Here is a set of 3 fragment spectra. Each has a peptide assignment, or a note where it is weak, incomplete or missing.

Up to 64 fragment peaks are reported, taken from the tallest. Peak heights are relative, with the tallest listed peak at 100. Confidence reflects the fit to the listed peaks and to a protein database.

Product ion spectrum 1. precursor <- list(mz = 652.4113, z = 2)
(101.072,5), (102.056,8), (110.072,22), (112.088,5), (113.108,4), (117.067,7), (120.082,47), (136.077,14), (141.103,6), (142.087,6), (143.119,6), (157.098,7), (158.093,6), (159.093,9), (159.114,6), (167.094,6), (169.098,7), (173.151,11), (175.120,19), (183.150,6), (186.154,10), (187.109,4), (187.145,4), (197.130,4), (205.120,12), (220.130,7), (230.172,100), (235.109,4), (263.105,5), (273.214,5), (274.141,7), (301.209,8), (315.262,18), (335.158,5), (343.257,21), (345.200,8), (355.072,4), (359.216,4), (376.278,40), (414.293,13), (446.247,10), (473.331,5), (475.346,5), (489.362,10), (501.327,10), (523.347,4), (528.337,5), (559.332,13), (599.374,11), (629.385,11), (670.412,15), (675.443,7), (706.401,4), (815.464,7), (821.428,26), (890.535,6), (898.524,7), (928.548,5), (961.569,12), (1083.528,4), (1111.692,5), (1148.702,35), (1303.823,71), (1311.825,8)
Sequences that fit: {"(tmt)-IASQWLK(tmt)": "99%"}
Elemental formula: C56[13C]8H104N12[15N]2O14
Protein's organism: Cupriavidus necator
Interpreted peaks: 101.07 [immonium Q], 159.09 [immonium W], 230.17 [intact tag], 315.26 [a1], 343.26 [b1], 376.28 [y1], 414.29 [b2], 473.33 [a3], 489.36 [y2], 501.33 [b3], 629.39 [b4], 675.44 [y3], 815.46 [b5], 890.54 [y5], 928.55 [b6], 961.57 [y6], 1303.82 [parent]

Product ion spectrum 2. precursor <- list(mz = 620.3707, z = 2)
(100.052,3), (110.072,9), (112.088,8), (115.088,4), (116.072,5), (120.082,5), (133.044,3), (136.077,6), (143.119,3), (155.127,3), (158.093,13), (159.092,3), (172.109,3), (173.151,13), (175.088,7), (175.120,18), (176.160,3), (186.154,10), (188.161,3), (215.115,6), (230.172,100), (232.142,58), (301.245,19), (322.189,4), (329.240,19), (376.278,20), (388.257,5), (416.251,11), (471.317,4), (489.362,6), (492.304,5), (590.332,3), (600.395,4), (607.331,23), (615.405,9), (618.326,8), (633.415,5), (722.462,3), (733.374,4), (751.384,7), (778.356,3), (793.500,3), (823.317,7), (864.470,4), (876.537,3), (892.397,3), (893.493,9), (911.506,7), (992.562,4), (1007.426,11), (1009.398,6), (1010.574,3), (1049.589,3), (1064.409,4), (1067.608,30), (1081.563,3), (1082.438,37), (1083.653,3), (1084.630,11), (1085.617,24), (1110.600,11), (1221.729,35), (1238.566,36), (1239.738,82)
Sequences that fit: {"(tmt)-VYDSGIK(tmt)": "65%", "(tmt)-VYDSIGK(tmt)": "10%"}
Interpreted peaks, taking the likeliest candidate: 136.08 [immonium Y], 230.17 [intact tag], 301.25 [a1], 329.24 [b1], 376.28 [y1], 489.36 [y2], 492.30 [b2], 607.33 [b3], 615.41 [y4-H2O], 633.42 [y4], 733.37 [b5-H2O], 751.38 [b5], 864.47 [b6], 893.49 [y6-H2O], 911.51 [y6], 1239.74 [parent]

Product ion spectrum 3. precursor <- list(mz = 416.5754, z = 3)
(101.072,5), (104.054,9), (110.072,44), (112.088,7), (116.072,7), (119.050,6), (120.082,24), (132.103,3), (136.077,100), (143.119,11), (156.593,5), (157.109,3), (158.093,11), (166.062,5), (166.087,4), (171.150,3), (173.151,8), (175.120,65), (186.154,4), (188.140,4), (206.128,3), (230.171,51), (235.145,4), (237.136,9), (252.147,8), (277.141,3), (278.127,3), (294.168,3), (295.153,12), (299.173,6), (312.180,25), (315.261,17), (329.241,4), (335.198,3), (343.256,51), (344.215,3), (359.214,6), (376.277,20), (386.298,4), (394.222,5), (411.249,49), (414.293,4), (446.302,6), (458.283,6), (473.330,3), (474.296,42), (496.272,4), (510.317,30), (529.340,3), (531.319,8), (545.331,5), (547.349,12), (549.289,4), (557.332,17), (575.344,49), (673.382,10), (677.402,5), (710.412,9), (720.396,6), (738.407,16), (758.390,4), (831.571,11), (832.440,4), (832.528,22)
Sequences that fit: {"(tmt)-LMTYVVHR": "99%"}
Elemental formula: C54[13C]4H95N14[15N]O13S
Protein's organism: Cupriavidus necator
Interpreted peaks: 104.05 [immonium M], 110.07 [immonium H], 112.09 [immonium R-NH3], 136.08 [immonium Y], 156.59 [y2^2], 157.11 [y1-H2O], 158.09 [y1-NH3], 175.12 [y1], 206.13 [y3^2], 230.17 [intact tag], 237.14 [int(VH)], 294.17 [y2-H2O], 295.15 [y2-NH3], 312.18 [y2], 315.26 [a1], 343.26 [b1], 394.22 [y3-NH3], 411.25 [y3], 446.30 [a2], 474.30 [b2], 510.32 [y4], 547.35 [a3], 557.33 [b3-H2O], 575.34 [b3], 673.38 [y5], 710.41 [a4], 720.40 [b4-H2O], 738.41 [b4]

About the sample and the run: The sample originates from Cupriavidus necator H16. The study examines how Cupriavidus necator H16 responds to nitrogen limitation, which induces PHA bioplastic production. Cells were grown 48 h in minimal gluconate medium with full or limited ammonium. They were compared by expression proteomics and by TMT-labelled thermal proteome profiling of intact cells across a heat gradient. Protease used: trypsin. Mass spectrometer used: Q Exactive. Fragment m/z values are singly charged equivalents where a charge could be assigned, and as recorded otherwise.